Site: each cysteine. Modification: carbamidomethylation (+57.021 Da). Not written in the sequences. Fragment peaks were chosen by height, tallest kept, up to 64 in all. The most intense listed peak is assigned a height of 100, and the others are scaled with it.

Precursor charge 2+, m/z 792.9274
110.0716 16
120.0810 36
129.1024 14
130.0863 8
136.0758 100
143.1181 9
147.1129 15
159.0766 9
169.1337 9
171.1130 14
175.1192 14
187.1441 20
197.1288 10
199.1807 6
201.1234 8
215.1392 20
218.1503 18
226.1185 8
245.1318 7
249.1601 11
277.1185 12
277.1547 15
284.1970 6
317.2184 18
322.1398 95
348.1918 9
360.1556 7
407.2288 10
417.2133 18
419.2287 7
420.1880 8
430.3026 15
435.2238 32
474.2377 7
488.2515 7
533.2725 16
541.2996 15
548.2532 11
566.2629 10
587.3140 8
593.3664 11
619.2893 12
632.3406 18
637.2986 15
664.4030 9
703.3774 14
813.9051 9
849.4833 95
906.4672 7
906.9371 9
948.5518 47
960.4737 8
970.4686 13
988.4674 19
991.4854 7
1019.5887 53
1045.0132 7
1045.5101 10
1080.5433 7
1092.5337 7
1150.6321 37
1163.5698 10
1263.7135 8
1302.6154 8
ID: SAYLMAVGGAAYLVAK 0.99
Formula: C73H117N17O20S
Calculated mass: 1583.8382 Da
Mass error: +1.3 ppm
Share of listed intensity explained: 67%
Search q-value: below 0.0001
Protein match: Fumarate hydratase class I (fumA, Q0K8Q6)
Species: Cupriavidus necator
Order not fixed by the main ion series: S1-A2, G8-A10
Assigned peaks:
- y1, 147.1129
- y2, 218.1503
- y3, 317.2184
- y4, 430.3026
- y5, 593.3664
- y6, 664.4030
- y9, 849.4833
- y10, 948.5518
- y11, 1019.5887
- y12, 1150.6321
- y13, 1263.7135
- b2, 159.0766
- b3, 322.1398
- b4, 435.2238
- b5, 566.2629
- b6, 637.2986
- y1-H2O, 129.1024
- y1-NH3, 130.0863
- y2-NH3, 201.1234
- b4-H2O, 417.2133
- b5-H2O, 548.2532
- b6-H2O, 619.2893
- a4, 407.2288
- internal AV-CO, 143.1181
- internal AV, 171.1130
- internal LM, 245.1318
- internal YL-CO, 249.1601
- internal YL, 277.1547
- internal LVA, 284.1970
- internal AYL, 348.1918
- internal AAYL, 419.2287
- imm. Y, 136.0758

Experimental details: In terms of species, the sample is from Cupriavidus necator H16. Conditions of this sample: strain: H16 (DSM 428); genome: GCA_000009285.2; material: whole cells; setting: chemostat steady state; medium: minimal medium, ammonium limitation (fructose carbon source); dilution rate: 0.20 per hour. The digestion used trypsin. These are HCD spectra acquired on Q Exactive HF.